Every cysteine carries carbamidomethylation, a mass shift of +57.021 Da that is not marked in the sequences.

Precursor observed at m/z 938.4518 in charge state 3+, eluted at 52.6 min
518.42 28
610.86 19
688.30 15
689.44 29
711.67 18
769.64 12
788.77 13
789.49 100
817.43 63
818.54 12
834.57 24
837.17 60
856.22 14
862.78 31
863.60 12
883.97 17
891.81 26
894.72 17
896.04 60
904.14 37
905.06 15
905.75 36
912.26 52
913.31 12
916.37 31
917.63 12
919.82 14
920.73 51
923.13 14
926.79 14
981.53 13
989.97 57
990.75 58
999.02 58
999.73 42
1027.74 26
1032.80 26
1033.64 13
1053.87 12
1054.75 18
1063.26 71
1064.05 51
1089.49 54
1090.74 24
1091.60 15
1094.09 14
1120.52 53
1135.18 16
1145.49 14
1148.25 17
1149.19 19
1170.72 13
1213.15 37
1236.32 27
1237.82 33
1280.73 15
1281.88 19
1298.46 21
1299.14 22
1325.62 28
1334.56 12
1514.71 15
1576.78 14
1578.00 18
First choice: AGPYGQIFRPDN[+0.9840]FIFGQSGAGNNWAK, favoured; else AGPYGQIFRPDNFIFGQ[+0.9840]SGAGNNWAK, outside chance; else AGPYGQ[+0.9840]IFRPDNFIFGQSGAGNNWAK, outside chance
Species: Trypanosoma brucei | Measured neutral mass: 2812.334 Da
Fragment ions, taking the likeliest candidate: 518.42 (y4), 689.44 (y6 +GN), 817.43 (y8 +GA), 1089.49 (y11 +GQS), 912.26 (y17++), 1120.52 (y20++ +IFR), 1213.15 (y22++ +GQ), 896.04 (y24+++ +PY), 834.57 (b8), 1578.00 (b14), 789.49 (b14++), 862.78 (b15++ +F), 891.81 (b16++ +G), 999.02 (b18++ +QS), 1027.74 (b19++ +G), 1063.26 (b20++ +A), 990.75 (y18++ or b9), 818.54 (y8 isotope)

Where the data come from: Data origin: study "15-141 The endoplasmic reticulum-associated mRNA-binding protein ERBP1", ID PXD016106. Biological source: Trypanosoma brucei. Sample details: material: bloodstream-form cells, affinity-purified protein complexes; extract: tandem affinity purification eluate. The peptides result from digestion with trypsin. The spectra come from LTQ Orbitrap, and fragmentation was by CID. Fragment masses are of low resolution, good to about 0.5 m/z.